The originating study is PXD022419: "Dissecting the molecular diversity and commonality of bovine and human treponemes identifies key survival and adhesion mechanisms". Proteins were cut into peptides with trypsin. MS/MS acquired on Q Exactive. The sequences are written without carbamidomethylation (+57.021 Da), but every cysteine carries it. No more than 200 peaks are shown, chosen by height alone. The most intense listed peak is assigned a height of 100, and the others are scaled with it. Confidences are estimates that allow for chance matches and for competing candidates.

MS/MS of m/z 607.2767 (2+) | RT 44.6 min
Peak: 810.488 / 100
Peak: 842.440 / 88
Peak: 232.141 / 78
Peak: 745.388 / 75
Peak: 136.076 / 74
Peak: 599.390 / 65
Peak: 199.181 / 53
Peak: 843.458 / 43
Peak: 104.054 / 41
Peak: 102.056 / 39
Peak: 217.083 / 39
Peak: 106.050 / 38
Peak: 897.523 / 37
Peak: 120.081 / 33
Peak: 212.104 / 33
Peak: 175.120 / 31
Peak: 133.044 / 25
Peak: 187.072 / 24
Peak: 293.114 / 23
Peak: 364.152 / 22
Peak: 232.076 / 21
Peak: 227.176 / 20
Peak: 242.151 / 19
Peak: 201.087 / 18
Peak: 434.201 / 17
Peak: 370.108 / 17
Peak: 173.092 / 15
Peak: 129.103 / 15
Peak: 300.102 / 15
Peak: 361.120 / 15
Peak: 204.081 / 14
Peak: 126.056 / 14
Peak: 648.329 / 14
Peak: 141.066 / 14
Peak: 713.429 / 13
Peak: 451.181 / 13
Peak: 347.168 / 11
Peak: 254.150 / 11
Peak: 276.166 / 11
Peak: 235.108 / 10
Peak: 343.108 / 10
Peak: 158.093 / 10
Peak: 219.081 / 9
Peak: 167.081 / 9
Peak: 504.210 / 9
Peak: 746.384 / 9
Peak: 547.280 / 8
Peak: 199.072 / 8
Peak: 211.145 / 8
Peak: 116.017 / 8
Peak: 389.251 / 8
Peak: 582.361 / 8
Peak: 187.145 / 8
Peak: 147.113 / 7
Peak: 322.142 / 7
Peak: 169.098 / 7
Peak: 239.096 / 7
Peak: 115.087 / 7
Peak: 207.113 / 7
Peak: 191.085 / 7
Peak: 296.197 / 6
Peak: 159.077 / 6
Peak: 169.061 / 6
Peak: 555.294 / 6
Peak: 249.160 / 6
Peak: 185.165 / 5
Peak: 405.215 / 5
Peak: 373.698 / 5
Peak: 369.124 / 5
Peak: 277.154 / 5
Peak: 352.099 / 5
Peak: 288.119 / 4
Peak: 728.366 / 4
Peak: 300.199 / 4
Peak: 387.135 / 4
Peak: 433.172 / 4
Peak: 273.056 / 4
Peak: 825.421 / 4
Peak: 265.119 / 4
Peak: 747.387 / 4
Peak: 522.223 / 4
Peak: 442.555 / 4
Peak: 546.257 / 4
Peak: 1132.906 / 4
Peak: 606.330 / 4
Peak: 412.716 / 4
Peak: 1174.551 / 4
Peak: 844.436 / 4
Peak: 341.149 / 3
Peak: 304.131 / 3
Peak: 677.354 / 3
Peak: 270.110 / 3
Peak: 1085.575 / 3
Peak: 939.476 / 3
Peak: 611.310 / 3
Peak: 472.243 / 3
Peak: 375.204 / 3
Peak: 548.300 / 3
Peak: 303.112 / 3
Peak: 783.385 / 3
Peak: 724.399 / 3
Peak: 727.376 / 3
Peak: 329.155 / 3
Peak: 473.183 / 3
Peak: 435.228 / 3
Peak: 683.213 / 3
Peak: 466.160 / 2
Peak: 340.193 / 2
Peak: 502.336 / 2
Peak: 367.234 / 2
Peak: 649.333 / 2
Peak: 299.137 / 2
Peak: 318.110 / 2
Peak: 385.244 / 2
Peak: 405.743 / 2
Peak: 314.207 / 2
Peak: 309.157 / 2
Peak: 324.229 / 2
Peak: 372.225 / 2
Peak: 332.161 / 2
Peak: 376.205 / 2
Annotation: 102.056 imm. E; 106.050 y1; 133.044 imm. C(cam); 136.076 imm. Y; 199.181 a2; 217.083 y2-H2O; 227.176 b2; 288.119 y3-H2O; 296.197 b3-H2O; 314.207 b3; 367.234 b4-H2O; 385.244 b4; 466.160 y4; 548.300 b5; 677.354 b6
Candidate sequences:
  ILSAYEACAES - 0.90
Modifications: only the fixed ones; Molecular formula: C51H80N12O20S; Calculated mass: 1212.5333 Da; Explained intensity: 19%; Order taken from the database: C8-E10
Probable second peptide in the scan: EGMSPNPLLTR/2 at m/z 607.82, with 175.120 y1; 187.072 b2; 276.166 y2; 318.110 b3; 389.251 y3; 502.336 y4; 599.390 y5; 713.429 y6; 810.488 y7; 1085.575 y10